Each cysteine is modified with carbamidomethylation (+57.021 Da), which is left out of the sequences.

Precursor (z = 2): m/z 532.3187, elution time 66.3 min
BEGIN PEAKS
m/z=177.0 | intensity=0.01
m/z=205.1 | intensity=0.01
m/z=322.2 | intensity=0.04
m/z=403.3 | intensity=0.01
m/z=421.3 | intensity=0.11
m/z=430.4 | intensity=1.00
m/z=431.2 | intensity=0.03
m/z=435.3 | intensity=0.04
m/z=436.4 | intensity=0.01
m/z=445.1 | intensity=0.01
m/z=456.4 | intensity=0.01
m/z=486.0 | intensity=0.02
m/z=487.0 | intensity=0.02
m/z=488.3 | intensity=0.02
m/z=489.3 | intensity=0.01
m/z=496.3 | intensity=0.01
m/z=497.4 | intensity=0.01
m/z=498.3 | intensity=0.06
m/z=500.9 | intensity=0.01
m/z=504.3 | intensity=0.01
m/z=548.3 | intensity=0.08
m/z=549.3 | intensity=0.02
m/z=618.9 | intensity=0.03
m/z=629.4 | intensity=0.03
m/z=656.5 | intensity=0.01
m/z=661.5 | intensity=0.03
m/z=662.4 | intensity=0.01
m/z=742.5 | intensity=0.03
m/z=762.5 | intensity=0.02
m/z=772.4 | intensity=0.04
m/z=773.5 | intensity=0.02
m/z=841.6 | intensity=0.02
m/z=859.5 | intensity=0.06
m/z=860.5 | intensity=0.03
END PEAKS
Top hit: GFPTIILFR
Probability correct: 99%
Modifications: none
Formula: C53H82N12O11
Mass error: +0.2 ppm
Explained intensity: 83%
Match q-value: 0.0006
Protein's organism: Trypanosoma cruzi
Measured neutral mass: 1062.623 Da
Order taken from the database: G1-F2, F8-R9
Explained peaks: {"322.2": "y2", "403.3": "b4", "421.3": "y7-H2O^2", "430.4": "y7^2", "435.3": "y3", "436.4": "y3 M+1", "498.3": "b5-H2O", "548.3": "y4", "549.3": "y4 M+1", "629.4": "b6", "661.5": "y5", "662.4": "y5 M+1", "742.5": "b7", "762.5": "y6", "859.5": "y7", "860.5": "y7 M+1"}

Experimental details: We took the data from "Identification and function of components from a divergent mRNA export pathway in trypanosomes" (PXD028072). Species: Trypanosoma cruzi Dm28c. Conditions of this sample: strain: Dm28c; treatment: pull-down bait TcSub2. Proteins were subjected to digestion with trypsin. The data come from LTQ Orbitrap XL ETD. Fragment masses are of low resolution, good to about 0.5 m/z.